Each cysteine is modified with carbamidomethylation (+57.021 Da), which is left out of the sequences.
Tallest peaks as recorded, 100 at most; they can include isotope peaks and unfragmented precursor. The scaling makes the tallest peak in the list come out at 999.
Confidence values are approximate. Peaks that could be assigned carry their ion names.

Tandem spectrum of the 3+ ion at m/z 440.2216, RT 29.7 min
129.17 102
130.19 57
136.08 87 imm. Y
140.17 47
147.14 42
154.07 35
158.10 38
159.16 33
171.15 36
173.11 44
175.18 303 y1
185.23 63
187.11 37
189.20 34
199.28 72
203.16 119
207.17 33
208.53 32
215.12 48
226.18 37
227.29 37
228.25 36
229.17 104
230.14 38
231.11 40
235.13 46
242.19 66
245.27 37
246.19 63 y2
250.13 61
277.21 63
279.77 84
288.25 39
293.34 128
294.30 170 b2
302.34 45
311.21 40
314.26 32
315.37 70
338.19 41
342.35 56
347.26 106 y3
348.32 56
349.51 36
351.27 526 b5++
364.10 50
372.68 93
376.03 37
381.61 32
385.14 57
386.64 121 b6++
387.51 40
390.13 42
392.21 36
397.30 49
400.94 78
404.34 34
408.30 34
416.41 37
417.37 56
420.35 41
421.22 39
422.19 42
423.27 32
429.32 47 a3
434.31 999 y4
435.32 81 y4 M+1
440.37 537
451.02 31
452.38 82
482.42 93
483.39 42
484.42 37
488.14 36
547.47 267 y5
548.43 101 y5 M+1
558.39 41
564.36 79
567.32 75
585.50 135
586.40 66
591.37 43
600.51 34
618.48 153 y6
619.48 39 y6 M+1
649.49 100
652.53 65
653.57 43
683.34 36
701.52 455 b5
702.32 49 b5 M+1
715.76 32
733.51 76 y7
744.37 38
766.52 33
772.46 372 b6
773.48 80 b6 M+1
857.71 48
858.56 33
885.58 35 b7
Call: HRYEDALSTAR - very high, 99%
PTMs: none
Formula: C55H87N19O19
Calculated monoisotopic mass: 1317.6426 Da
Precursor error: +0.3 ppm
Share of listed intensity explained: 47%
Neutral mass: 1317.643 Da

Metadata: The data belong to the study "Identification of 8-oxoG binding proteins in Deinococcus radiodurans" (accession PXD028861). Species: Deinococcus radiodurans R1 = ATCC 13939 = DSM 20539. Sample details: strain: R1 (ATCC 13939); material: whole-cell lysate; genotype: wild type; treatment: 8-oxoG-modified RNA bait; medium: TGY; time: harvested at OD600 0.8; extract: RNA affinity pull-down eluate. Proteins were digested with trypsin. Fragmentation technique: HCD. The fragment scans are low resolution (about ±0.5 m/z).